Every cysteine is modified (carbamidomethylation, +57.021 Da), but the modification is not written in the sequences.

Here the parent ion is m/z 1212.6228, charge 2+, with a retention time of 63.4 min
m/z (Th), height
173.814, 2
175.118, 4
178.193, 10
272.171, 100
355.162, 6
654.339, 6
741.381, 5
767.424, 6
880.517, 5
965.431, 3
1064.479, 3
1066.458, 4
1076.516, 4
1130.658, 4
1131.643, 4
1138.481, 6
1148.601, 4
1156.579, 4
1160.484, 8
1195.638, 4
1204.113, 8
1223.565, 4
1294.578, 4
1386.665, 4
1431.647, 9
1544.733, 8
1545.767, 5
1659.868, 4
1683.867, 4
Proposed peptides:
* IPEQSVLLLHACAHNPTGVDPR | strong
Modifications: only the fixed ones | Molecular formula: C105H170N32O32S | Precursor mass error: -2.9 ppm | Explained intensity: 72% | Stretches of unproven order: I1-V6, C12-N15, P16-D20
Ion assignments:
175.118 → y1 +R
272.171 → y2 +P
741.381 → y7
1223.565 → y11
1294.578 → y12 +A
1431.647 → y13 +H
1544.733 → y14 +L
654.339 → b6
767.424 → b7 +L
880.517 → b8 +L
1130.658 → b10 +LH
1683.867 → b15
1204.113 → parent-NH3^2
355.162 → internal-PEQ

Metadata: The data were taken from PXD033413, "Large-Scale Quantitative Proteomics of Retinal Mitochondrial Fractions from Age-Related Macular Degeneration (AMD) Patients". The sample was prepared from Homo sapiens. The sample: material: retinal pigment epithelium, organelle-enriched fraction; clinical group: early AMD (Minnesota Grading System stage 2). The peptides result from digestion with trypsin. The measurements were made on Orbitrap Fusion Lumos.